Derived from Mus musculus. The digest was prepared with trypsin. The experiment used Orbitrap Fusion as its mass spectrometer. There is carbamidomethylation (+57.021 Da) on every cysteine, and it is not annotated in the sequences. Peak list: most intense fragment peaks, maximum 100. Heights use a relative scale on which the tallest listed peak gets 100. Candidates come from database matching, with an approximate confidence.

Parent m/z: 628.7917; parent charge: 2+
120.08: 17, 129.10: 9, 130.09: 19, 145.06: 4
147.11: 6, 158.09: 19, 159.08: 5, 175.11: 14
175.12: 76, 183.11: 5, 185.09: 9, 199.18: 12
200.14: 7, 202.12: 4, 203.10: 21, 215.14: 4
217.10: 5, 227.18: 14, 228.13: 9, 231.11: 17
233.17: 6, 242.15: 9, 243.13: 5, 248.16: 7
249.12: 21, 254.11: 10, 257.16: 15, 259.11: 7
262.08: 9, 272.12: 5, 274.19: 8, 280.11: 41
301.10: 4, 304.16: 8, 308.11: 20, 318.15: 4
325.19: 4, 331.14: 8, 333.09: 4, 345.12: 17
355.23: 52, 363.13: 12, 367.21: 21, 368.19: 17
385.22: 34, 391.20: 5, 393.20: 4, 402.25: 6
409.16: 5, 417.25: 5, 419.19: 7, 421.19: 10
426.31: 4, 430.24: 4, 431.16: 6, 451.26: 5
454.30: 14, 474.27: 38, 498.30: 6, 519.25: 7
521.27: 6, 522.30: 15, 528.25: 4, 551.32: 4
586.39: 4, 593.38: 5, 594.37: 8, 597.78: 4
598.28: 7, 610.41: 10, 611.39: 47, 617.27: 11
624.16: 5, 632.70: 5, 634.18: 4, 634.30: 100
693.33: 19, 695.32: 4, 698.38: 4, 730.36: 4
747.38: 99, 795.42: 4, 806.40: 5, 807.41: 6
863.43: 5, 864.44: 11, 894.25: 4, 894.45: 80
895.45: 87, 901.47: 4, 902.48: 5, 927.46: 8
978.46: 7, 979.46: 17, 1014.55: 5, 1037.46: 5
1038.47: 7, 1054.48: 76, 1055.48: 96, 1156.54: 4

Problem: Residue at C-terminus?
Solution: R = arginine.

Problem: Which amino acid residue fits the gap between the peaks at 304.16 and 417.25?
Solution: Subtraction gives 113.09, which matches the residue mass of leucine or isoleucine (L/I) (113.08).

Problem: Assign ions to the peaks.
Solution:
immonium F 120.08
y1-NH3 158.09
a2 175.11
y1 175.12
b2-H2O 185.09
b2 203.10
y2 304.16
internal-ICG 331.14
b3-H2O 345.12
b3 363.13
internal-TCF 409.16
y3 417.25
internal-CFI 421.19
y4 474.27
y5-NH3 617.27
y5 634.30
y6 747.38
y7 894.45
y7 13C 895.45
y8-NH3 1037.46
y8-NH3 13C 1038.47
y8 1054.48
y8 13C 1055.48

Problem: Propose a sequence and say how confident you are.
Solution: {"TTCFICGLER": 0.99}